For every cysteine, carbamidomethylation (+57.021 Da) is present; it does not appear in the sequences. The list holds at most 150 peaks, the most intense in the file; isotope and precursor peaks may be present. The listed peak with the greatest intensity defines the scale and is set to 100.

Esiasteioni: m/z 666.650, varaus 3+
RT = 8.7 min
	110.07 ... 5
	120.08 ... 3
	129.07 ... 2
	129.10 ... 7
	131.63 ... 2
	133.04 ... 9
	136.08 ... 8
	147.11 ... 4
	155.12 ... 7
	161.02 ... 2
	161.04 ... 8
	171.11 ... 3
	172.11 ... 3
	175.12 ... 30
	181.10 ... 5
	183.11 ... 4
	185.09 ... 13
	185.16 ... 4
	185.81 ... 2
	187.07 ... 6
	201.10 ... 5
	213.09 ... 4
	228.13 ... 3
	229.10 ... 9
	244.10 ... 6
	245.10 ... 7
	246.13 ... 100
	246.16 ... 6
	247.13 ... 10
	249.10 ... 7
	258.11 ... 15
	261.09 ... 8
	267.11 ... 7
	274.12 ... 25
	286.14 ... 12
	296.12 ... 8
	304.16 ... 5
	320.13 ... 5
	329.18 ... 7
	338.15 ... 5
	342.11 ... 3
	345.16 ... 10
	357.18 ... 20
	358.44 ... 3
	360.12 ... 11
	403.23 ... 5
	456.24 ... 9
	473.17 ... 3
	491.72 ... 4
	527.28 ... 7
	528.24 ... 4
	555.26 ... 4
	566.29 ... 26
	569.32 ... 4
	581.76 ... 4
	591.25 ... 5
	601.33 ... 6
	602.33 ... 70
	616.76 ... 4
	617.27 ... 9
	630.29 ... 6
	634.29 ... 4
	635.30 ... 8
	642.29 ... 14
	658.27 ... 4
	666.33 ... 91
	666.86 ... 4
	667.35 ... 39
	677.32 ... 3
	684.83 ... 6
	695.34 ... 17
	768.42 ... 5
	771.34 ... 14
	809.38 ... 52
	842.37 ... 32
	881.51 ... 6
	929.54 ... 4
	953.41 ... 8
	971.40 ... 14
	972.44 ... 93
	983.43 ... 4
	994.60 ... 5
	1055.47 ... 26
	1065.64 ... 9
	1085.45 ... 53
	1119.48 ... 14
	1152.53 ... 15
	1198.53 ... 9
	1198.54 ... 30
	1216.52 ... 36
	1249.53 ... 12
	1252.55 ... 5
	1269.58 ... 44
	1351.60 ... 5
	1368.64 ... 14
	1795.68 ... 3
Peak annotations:
175.12: y1
304.16: y2
555.26: y4
642.29: y5
771.34: y6
842.37: y7
1085.45: y9
1198.54: y10
1269.58: y11
635.30: y11++
684.83: y12++
274.12: b2
345.16: b3
630.29: b6
953.41: y8-H2O
1252.55: y11-NH3
133.04: a1
246.13: a2
258.11: internal AGE
286.14: internal GEV
357.18: internal LNE
110.07: H immonium
247.13: a2 isotope
Candidate: CIAGEVVALNEAESNHER
Confidence: 99%
Could also be: -
Mods: only the fixed ones; Elemental formula: C81H132N26O31S; Calculated monoisotopic mass: 1996.9273 Da; Intensity explained: 36%; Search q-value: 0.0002; Observed mass: 1996.928 Da; Residues whose order the peaks leave open: C1-I2, G4-V6, N10-E11, N15-H16
Probably mixed in: DPM(ox)YNEYLDR [z=2] - b2 213.09, b3 360.12, y3 403.23, y4 566.29, y5 695.34, y6 809.38, y7 972.44, y8 1119.48, y9 1216.52

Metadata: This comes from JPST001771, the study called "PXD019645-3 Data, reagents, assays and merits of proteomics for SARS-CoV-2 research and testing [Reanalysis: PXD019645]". Conditions of this sample: material: cells. Enzyme: trypsin. Acquisition instrument: Orbitrap Fusion Lumos.